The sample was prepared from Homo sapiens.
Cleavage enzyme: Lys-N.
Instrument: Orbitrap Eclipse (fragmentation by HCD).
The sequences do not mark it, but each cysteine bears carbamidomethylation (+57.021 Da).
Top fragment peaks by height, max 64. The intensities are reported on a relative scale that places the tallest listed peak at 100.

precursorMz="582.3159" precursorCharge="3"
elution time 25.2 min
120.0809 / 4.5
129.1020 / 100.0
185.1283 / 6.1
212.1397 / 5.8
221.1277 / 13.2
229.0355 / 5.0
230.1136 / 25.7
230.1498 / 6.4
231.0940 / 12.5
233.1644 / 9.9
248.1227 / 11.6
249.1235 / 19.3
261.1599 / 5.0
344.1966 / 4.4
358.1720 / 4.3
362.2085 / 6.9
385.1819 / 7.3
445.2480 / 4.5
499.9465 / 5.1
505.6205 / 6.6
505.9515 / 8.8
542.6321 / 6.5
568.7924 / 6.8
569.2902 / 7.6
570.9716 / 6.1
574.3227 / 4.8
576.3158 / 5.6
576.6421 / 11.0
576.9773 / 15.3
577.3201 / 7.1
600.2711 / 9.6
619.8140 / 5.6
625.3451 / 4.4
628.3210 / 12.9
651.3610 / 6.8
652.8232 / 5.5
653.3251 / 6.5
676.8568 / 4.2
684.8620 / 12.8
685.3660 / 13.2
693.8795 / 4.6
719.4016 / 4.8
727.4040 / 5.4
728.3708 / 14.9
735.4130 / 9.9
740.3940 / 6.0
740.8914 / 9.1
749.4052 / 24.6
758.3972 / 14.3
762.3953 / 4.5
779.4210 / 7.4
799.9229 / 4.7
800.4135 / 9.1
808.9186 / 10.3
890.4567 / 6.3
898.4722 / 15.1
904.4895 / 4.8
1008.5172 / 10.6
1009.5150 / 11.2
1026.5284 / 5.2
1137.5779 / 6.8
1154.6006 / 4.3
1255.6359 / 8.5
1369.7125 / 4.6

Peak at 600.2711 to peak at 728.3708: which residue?
The difference is 128.0997, which corresponds to lysine (K), residue mass 128.0950.

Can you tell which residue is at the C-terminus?
Threonine (T).

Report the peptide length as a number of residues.
Length: 15 residues.

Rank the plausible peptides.
KTFITQQGIKSQHQT - 0.99

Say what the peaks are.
{"248.1227": "y2", "385.1819": "y3", "600.2711": "y5", "728.3708": "y6", "898.4722": "y8", "1026.5284": "y9", "1154.6006": "y10", "1255.6359": "y11", "628.3210": "y11 2+", "684.8620": "y12 2+", "758.3972": "y13 2+", "808.9186": "y14 2+", "230.1498": "b2", "719.4016": "b6", "904.4895": "b8", "749.4052": "b13 2+", "230.1136": "y2-H2O", "231.0940": "y2-NH3", "1008.5172": "y9-H2O", "1009.5150": "y9-NH3", "568.7924": "y10-H2O 2+", "569.2902": "y10-NH3 2+", "619.8140": "y11-NH3 2+", "799.9229": "y14-H2O 2+", "800.4135": "y14-NH3 2+", "212.1397": "b2-H2O", "574.3227": "b5-NH3", "740.8914": "b13-NH3 2+", "576.3158": "p-H2O 3+", "576.6421": "p-NH3 3+", "221.1277": "TF-CO internal", "233.1644": "FI-CO internal", "249.1235": "TF internal", "261.1599": "FI internal", "344.1966": "TFI-H2O internal", "358.1720": "TQQ internal", "362.2085": "TFI internal", "120.0809": "imm. F", "576.9773": "p-NH3 3+ iso1", "685.3660": "y12 2+ iso1"}

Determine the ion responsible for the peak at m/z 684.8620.
Ion y12 2+ is the peak at m/z 684.8620: the last 12 residues (ITQQGIKSQHQT), charge 2+.